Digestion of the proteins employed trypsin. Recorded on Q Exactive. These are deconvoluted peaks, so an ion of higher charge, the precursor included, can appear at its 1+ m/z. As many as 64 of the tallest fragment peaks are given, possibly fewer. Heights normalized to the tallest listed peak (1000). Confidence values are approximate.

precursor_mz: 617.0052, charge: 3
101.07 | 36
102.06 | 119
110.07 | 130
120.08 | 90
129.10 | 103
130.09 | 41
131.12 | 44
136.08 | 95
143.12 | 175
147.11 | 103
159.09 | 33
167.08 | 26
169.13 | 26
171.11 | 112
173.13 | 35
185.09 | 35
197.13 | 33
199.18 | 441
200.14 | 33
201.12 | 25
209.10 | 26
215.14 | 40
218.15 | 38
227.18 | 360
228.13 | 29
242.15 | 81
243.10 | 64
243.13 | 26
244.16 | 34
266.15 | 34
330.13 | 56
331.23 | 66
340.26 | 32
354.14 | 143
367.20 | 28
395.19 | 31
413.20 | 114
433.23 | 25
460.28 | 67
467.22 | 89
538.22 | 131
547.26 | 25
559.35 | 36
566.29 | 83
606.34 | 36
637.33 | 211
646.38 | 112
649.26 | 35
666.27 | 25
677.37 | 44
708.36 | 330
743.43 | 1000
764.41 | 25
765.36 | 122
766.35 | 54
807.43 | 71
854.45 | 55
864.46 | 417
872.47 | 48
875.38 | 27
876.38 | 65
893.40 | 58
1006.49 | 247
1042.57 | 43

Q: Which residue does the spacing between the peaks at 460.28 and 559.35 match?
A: The gap equals 99.07 and corresponds to valine (V), which has a residue mass of 99.07.

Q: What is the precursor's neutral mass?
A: Take the m/z, subtract 1.00728, multiply what remains by 3, and you get 1847.994 Da.

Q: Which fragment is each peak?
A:
102.06	immonium E
110.07	immonium H
129.10	y1-H2O
130.09	y1-NH3
143.12	int(VA-CO)
147.11	y1
167.08	int(PS-H2O)
171.11	int(VA)
185.09	int(PS)
200.14	y2-H2O
201.12	y2-NH3
215.14	int(LE-CO)
218.15	y2
228.13	int(AVG)
242.15	int(VAA)
243.13	int(LE)
331.23	y3
354.14	b3
413.20	int(EPSV)
460.28	y4
467.22	b4
559.35	y5
566.29	b5
637.33	b6
646.38	y6
708.36	b7
743.43	y7
807.43	b8
854.45	y8-H2O
864.46	b9
872.47	y8
1042.57	y10

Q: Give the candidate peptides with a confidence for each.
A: TDHIVAAVGLEPSVELAK [0.99]